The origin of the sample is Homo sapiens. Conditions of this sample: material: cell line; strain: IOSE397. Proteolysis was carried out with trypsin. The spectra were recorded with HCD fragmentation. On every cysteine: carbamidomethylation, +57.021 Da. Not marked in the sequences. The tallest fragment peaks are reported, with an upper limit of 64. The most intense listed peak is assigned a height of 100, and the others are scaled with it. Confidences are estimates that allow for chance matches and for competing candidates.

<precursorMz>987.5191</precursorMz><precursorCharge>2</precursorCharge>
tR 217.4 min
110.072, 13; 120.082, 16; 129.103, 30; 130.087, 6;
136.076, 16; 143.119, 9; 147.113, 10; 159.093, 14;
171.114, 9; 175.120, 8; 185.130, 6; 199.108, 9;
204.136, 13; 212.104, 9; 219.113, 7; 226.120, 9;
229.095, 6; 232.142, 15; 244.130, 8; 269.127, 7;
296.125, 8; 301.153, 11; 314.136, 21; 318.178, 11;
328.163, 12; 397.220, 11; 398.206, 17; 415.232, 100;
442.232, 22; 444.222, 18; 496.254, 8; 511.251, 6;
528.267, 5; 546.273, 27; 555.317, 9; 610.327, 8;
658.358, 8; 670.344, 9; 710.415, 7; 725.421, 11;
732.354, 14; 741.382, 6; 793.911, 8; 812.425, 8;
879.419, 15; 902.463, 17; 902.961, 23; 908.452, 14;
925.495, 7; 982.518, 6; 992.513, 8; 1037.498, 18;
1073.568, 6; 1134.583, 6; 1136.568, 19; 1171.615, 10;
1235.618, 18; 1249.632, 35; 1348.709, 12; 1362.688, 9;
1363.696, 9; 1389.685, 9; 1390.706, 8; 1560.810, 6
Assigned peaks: 120.08 = imm. F; 129.10 = y1-H2O; 130.09 = y1-NH3; 143.12 = a2; 147.11 = y1; 159.09 = imm. W; 171.11 = b2; 204.14 = y2; 269.13 = internal PNG; 296.13 = internal PTD-H2O; 301.15 = y3-NH3; 314.14 = internal PTD; 318.18 = y3; 397.22 = y4-H2O; 398.21 = y4-NH3; 415.23 = y4; 442.23 = internal PTDK; 546.27 = y5; 555.32 = internal PTDKI; 670.34 = internal PTDKID; 725.42 = b7; 732.35 = y6; 879.42 = y7; 902.46 = y16(2+); 902.96 = y16(2+) M+1; 982.52 = b10; 992.51 = y8; 1134.58 = y10; 1362.69 = y12; 1363.70 = y12 M+1
Top hit: GLPTDKIDAALFWMPNGK
Match probability: 99%
Lower-ranked matches: none close
Modifications: none
Elemental formula: C91H140N22O25S
Backbone bonds with an ion: 12 of 17
Protein: Matrix metalloproteinase-14 (MMP14, P50281)
Protein positions: 409-426
Organism: Homo sapiens